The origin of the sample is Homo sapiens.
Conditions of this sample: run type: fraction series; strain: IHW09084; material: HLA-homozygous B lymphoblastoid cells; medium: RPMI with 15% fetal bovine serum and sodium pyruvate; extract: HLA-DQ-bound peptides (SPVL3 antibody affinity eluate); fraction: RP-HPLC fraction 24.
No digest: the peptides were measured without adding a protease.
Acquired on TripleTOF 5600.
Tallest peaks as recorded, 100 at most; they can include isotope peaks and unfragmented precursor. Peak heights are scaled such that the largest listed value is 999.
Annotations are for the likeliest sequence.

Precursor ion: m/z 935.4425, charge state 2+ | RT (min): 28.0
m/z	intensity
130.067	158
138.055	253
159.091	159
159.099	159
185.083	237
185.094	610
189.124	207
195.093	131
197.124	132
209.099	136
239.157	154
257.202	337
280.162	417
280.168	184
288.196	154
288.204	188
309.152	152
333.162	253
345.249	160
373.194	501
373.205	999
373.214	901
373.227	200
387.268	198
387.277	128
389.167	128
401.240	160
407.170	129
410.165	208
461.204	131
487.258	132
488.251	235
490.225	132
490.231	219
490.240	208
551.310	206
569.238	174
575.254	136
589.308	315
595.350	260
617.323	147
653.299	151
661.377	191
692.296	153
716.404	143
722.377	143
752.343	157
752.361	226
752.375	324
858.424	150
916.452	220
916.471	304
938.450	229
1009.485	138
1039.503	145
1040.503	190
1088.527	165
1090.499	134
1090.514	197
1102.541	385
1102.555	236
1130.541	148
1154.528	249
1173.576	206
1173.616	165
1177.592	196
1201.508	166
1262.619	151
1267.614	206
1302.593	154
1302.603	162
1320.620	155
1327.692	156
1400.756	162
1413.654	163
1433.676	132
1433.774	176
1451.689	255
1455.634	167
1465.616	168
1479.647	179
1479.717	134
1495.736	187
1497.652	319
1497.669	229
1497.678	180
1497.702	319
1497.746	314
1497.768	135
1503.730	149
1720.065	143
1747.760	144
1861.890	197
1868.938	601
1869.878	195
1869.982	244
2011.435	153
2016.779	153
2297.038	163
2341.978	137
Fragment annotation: 189.124 y2 +IG, 373.205 y4 +PS, 490.231 b4, 589.308 b5 +V, 752.361 b6 +Y, 938.450 b7 +W, 1039.503 b8 +T, 1154.528 b9 +D, 1267.614 b10 +I, 1497.702 b12 +TE, 1479.717 b12-H2O, 159.091 Imm-W
Call: VDKM(ox)VYWTDITEPSIG, highly likely
Chemical formula: C84H128N18O28S | Monoisotopic mass: 1868.8866 Da | Error: -8.6 ppm | Intensity explained: 16% | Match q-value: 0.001 | Neutral mass: 1868.870 Da | Stretches of unproven order: V1-M4, T11-E12, P13-S14, I15-G16